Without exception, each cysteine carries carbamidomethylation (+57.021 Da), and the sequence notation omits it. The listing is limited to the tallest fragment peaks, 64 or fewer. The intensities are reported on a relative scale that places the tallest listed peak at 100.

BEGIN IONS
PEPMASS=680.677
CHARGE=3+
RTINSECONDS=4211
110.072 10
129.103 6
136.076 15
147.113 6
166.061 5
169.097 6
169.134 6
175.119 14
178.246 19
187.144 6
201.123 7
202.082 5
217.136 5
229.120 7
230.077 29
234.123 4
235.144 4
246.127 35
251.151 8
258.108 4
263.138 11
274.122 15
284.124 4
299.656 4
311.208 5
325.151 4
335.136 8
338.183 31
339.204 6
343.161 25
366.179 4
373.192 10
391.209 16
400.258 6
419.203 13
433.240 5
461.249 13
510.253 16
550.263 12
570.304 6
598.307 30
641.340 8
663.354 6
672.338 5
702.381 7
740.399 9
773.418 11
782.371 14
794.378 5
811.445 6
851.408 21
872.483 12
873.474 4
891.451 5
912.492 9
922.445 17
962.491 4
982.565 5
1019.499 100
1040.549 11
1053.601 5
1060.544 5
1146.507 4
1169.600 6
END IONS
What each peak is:
110.072  imm H
129.103  y1-H2O
147.113  y1
246.127  a2
274.122  b2
373.192  b3
433.240  y5
570.304  y6
641.340  y7
672.338  b6
740.399  y8
811.445  y9
912.492  y10
1040.549  y12
1169.600  y13
Suggested sequence: CLVEVAAQEGATAVAHGATGK (confidence 99%)
PTMs: only the fixed ones
Monoisotopic mass: 2039.0106 Da
Bonds covered: 12 of 20
Stretches of unproven order: C1-L2, E4-A6, A7-Q8, G10-A11, G17-G20
Further peaks fit a co-eluting peptide: NDLPAGIMPDYR/2 at m/z 681.33, with y1 175.119, b2 230.077, y2 338.183, b3 343.161, y4 550.263, y7 851.408, y8 922.445, y9 1019.499

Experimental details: Biological source: Moorella thermoacetica ATCC 39073. The sample: strain: ATCC 39073. The sample was digested using trypsin. The instrument was Orbitrap Fusion Lumos, and the fragmentation method was HCD.